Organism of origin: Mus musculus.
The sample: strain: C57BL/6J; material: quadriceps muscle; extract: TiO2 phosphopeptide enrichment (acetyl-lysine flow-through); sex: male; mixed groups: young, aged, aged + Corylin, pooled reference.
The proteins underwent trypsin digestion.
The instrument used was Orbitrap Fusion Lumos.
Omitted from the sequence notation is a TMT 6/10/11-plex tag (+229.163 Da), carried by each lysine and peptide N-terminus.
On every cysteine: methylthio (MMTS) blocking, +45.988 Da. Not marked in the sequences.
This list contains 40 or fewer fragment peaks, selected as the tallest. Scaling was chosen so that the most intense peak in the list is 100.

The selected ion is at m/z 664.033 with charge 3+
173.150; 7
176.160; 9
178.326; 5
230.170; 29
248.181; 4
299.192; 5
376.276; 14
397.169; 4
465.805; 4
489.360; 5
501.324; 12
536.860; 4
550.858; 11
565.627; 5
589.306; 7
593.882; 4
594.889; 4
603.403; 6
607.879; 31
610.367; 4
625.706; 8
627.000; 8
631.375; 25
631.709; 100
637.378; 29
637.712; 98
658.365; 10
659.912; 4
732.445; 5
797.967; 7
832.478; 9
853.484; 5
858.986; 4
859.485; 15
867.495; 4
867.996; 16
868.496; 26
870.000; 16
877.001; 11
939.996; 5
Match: S(+79.97)FEEKVENLK, probability 90%
PTMs: phosphorylation on S1 | Molecular formula: C78[13C]12H148N16[15N]3O28P | Intensity explained: 17% | Cleavages seen: 6 of 9 | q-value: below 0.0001 | Organism: Mus musculus | Residues the ladder does not order: F2-E4, K5-V6
Fragment ions: 230.170: cleaved tag | 376.276: y1 | 397.169: b1 | 489.360: y2 | 594.889: y6 2+ | 603.403: y3 | 631.375: precursor-H3PO4 3+ | 658.365: precursor-NH3 3+ | 732.445: y4